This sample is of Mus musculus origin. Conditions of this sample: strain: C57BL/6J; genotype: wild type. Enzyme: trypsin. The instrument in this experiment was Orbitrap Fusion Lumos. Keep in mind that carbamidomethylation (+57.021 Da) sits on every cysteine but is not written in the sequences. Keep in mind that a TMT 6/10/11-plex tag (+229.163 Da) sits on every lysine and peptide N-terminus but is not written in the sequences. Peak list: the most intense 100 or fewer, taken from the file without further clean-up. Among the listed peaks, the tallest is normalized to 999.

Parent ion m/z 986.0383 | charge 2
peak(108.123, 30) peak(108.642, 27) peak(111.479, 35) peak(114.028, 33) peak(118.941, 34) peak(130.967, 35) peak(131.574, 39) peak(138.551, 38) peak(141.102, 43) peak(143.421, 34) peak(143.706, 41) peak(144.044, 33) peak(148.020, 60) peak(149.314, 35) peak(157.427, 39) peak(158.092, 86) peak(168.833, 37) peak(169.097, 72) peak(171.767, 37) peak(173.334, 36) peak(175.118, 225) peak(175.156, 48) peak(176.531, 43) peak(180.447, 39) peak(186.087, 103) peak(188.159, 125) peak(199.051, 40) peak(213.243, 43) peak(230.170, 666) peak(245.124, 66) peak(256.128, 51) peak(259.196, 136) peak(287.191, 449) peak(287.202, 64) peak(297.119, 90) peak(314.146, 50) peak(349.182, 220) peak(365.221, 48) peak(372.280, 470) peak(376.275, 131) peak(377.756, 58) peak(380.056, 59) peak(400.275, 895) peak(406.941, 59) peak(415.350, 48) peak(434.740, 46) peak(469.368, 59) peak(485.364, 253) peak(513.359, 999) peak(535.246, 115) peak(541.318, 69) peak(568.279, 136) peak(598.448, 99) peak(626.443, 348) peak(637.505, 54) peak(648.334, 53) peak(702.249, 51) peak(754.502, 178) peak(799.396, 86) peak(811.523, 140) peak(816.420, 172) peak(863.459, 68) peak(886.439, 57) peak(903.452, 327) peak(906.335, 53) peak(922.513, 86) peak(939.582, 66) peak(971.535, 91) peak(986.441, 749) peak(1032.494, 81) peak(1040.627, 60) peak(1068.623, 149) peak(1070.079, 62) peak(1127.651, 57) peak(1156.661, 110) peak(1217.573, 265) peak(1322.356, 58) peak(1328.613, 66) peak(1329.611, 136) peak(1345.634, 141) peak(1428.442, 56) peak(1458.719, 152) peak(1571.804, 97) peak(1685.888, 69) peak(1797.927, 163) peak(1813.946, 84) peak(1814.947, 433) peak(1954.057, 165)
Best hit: GLLLQGQESPALGESSR (99%)
Modified residues: only the fixed ones
Monoisotopic mass: 1970.0636 Da
Intensity explained: 62%
Backbone bonds with an ion: 13 of 16
Source protein: Meprin A subunit alpha (Mep1a, P28825)
Position in protein: 616-632
Order not fixed by the main ion series: P10-A11, G13-E14
Labelled peaks:
513.36	b3
400.28	b2
230.17	intact tag
372.28	a2
287.19	b1
626.44	b4
903.45	y9
1217.57	y12
485.36	a3
175.12	y1
349.18	y3
754.50	b5
816.42	y8
1458.72	y14
1068.62	b8
1345.63	y13
811.52	b6
259.20	a1
535.25	y5
186.09	internal-QG
598.45	a4
1571.80	y15
158.09	y1-NH3
799.40	y8-NH3
1032.49	y10
169.10	internal-PA
1328.61	y13-NH3
245.12	y2-NH3
939.58	b7
1040.63	a8
648.33	y6
256.13	internal-SPA
314.15	internal-QGQ
141.10	internal-PA-CO